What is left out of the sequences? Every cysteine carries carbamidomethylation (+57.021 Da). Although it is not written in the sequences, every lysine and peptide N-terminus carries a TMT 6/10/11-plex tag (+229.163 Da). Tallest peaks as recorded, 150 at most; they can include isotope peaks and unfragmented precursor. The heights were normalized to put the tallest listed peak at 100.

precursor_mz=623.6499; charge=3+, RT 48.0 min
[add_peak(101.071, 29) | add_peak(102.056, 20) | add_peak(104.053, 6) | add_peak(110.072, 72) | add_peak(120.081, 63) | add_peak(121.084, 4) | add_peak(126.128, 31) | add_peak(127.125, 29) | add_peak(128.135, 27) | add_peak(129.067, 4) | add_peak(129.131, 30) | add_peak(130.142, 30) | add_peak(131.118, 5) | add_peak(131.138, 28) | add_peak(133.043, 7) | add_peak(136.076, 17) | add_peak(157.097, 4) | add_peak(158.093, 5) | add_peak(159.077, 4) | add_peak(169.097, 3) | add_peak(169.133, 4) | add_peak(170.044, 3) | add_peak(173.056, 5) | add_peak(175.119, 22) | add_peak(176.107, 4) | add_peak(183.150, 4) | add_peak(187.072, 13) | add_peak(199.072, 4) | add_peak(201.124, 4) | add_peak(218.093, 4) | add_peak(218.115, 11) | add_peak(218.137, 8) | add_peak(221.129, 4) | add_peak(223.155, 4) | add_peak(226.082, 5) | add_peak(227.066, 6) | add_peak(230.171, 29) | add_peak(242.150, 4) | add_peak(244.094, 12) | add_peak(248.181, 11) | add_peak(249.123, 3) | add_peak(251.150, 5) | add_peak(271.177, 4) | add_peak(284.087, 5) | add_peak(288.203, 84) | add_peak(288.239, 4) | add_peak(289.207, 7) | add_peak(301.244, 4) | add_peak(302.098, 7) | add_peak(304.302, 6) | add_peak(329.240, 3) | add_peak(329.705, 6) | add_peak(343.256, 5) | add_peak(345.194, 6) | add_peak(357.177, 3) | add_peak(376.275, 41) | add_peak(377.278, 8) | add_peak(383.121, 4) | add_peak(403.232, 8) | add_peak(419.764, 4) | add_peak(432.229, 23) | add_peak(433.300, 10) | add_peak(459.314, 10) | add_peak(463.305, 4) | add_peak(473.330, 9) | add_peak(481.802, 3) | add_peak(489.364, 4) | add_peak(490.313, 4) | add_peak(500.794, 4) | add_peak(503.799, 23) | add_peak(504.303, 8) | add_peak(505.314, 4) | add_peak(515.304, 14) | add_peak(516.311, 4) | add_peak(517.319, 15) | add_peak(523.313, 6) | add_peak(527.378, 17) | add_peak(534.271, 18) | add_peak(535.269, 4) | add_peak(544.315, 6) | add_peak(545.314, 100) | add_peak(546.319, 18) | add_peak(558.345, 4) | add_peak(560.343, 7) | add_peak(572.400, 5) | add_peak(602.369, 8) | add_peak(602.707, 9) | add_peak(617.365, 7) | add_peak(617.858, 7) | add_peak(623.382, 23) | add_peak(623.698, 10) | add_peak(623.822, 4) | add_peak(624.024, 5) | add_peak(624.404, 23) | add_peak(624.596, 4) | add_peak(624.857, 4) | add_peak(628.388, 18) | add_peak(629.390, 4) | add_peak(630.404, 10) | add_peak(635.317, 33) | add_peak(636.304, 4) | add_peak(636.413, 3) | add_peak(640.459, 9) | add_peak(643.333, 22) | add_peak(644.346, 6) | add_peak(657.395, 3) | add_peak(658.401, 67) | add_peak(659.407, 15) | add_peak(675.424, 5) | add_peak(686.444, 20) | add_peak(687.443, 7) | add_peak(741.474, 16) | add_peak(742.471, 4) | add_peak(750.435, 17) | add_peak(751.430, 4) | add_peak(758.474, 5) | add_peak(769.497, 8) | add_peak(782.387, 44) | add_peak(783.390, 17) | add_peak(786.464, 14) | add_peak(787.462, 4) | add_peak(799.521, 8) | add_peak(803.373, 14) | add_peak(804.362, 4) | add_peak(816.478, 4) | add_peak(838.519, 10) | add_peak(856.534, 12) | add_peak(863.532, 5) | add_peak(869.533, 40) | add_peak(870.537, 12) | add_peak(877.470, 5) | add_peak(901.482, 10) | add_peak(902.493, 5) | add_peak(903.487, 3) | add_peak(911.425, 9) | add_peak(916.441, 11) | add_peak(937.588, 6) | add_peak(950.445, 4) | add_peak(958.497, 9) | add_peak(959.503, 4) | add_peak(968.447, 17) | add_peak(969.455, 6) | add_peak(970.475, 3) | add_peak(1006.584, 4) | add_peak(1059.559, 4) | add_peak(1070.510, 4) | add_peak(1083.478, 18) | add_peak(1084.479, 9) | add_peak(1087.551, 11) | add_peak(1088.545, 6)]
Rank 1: DSLLQDGEFTMDLR, firm, 99%
Modified residues: only the fixed ones
Chemical formula: C77[13C]4H130N19[15N]O28S
Calculated mass: 1867.9189 Da
Precursor mass error: +4.8 ppm
Intensity explained: 56%
Cleavages seen: 13 of 13
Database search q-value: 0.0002
Species: Rattus norvegicus
Order not shown by the fragments: none
Peak identities: [(175.12, "y1"), (288.20, "y2"), (403.23, "y3"), (534.27, "y4"), (635.32, "y5"), (782.39, "y6"), (911.43, "y7"), (968.45, "y8"), (1083.48, "y9"), (345.19, "b1"), (432.23, "b2"), (545.31, "b3"), (658.40, "b4"), (786.46, "b5"), (901.48, "b6"), (958.50, "b7"), (1087.55, "b8"), (158.09, "y1-17"), (271.18, "y2-17"), (950.45, "y8-18"), (1070.51, "b8-17"), (517.32, "a3"), (630.40, "a4"), (1059.56, "a8"), (159.08, "internal-GE-28"), (173.06, "internal-DG"), (187.07, "internal-GE"), (201.12, "internal-SL"), (221.13, "internal-FT-28"), (242.15, "internal-LQ"), (244.09, "internal-QD"), (249.12, "internal-FT"), (284.09, "internal-DGE-18"), (302.10, "internal-DGE"), (357.18, "internal-LQD"), (101.07, "Q immonium"), (102.06, "E immonium"), (104.05, "M immonium"), (120.08, "F immonium"), (230.17, "cleaved tag"), (126.13, "tag reporter"), (127.13, "tag reporter"), (128.14, "tag reporter"), (129.13, "tag reporter"), (130.14, "tag reporter"), (131.14, "tag reporter"), (121.08, "F immonium isotope"), (289.21, "y2 isotope"), (535.27, "y4 isotope"), (546.32, "b3 isotope"), (659.41, "b4 isotope"), (783.39, "y6 isotope"), (787.46, "b5 isotope"), (902.49, "b6 isotope"), (959.50, "b7 isotope"), (969.46, "y8 isotope"), (1084.48, "y9 isotope"), (1088.55, "b8 isotope")]

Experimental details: Sample origin: Rattus norvegicus. The sample: material: adenohypophysis; multiplexed conditions: negative control and GnRH (gonadorelin) treated. Proteins were subjected to digestion with trypsin. Precursors were fragmented using HCD; instrument: Q Exactive HF.